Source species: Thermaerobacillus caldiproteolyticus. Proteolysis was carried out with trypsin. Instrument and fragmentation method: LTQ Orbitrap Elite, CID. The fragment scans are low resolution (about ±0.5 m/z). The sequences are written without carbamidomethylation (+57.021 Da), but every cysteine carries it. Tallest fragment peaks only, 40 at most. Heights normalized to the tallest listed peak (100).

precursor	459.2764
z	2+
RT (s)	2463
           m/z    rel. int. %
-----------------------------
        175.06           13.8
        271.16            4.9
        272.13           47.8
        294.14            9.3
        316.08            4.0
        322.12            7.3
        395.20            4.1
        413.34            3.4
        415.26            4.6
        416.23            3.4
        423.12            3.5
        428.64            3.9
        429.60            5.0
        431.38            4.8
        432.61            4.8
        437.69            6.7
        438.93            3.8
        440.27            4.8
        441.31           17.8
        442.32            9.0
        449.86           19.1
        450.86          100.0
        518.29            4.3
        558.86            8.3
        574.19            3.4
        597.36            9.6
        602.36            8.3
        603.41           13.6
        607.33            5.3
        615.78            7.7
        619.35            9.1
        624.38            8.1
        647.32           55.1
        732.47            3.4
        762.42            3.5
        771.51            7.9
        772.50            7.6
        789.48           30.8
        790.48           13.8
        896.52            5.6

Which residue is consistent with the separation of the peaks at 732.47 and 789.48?
That is a gap of 57.01, so it matches glycine (G) (residue mass 57.02).

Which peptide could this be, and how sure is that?
KGEPIVFK 0.99

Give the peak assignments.
789.48 y7+, 790.48 y7+ iso1, 603.41 y5+, 294.14 y2+, 624.38 b6+, 607.33 b6-NH3+, 732.47 y6+

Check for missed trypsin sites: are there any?
Missed after K1; count 1.